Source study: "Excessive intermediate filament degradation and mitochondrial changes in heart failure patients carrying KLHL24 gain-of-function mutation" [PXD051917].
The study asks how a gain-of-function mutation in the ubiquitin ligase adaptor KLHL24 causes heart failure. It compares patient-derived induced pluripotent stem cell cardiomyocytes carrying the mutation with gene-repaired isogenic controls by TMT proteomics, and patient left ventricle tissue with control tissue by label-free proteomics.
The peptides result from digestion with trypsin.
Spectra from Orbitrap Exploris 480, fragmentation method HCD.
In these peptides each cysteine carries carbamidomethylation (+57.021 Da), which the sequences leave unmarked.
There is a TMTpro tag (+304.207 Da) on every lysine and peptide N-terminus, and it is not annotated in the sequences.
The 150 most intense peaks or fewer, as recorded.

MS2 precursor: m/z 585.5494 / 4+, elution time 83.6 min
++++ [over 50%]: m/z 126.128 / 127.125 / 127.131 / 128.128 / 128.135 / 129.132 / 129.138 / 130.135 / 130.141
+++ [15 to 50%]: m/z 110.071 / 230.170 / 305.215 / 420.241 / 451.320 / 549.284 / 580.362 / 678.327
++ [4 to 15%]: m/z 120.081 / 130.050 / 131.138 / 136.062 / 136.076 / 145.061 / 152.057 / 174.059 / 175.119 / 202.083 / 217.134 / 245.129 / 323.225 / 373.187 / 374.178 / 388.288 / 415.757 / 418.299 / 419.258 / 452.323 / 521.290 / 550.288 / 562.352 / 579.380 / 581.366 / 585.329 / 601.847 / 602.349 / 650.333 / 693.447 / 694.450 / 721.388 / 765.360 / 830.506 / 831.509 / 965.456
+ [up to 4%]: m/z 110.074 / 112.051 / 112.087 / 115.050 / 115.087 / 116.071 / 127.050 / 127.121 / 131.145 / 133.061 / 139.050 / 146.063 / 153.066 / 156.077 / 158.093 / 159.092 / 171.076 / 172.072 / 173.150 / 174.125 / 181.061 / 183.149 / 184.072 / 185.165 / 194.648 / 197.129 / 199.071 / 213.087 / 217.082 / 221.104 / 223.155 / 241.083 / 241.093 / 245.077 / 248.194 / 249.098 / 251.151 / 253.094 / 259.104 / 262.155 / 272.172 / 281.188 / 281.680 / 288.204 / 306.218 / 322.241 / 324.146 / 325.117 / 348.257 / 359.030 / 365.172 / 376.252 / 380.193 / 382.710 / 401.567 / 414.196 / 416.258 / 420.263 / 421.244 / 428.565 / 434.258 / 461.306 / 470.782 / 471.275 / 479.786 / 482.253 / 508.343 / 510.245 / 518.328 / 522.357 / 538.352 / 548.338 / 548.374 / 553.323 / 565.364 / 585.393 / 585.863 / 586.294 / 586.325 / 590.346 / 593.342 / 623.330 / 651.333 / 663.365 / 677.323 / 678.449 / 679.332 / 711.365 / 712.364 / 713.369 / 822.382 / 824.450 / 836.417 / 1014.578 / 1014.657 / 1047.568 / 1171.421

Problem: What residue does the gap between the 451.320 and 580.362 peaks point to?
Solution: Taking the difference yields 129.042, in agreement with glutamate (E), residue mass 129.043.

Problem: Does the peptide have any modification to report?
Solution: None to report.

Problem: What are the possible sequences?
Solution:
- DEESGGGSNPFQHLEK 0.99

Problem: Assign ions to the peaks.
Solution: 110.071: H immonium, 115.050: internal-GG, 120.081: F immonium, 126.128: reporter, 127.050: internal-SG-H2O, 127.121: reporter, 127.125: reporter, 127.131: reporter, 128.128: reporter, 128.135: reporter, 129.132: reporter, 129.138: reporter, 130.135: reporter, 130.141: reporter, 131.138: reporter, 131.145: reporter, 145.061: internal-SG, 172.072: internal-GGG, 184.072: internal-SN-H2O, 199.071: internal-ES-H2O, 202.083: internal-SN, 217.082: internal-ES, 217.134: internal-PF-CO, 223.155: internal-HL-CO, 241.093: internal-GSN-H2O, 245.129: internal-PF, 251.151: internal-HL, 259.104: internal-GSN, 281.680: y2-H2O++, 305.215: tag ion, 306.218: tag ion iso1, 373.187: internal-PFQ, 380.193: internal-HLE, 401.567: y7+++, 415.757: y4++, 416.258: y4++ iso1, 420.241: b1, 421.244: b1 iso1, 451.320: y1, 452.323: y1 iso1, 470.782: y5-H2O++, 471.275: y5-NH3++, 479.786: y5++, 510.245: internal-PFQH, 521.290: a2, 549.284: b2, 550.288: b2 iso1, 553.323: y6++, 562.352: y2-H2O, 580.362: y2, 581.366: y2 iso1, 601.847: y7++, 602.349: y7++ iso1, 623.330: internal-PFQHL, 650.333: a3, 651.333: a3 iso1, 678.327: b3, 679.332: b3 iso1, 693.447: y3, 694.450: y3 iso1, 765.360: b4, 822.382: b5, 830.506: y4, 831.509: y4 iso1

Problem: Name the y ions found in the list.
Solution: y1, y2, y3, y4, y5, y6 and y7.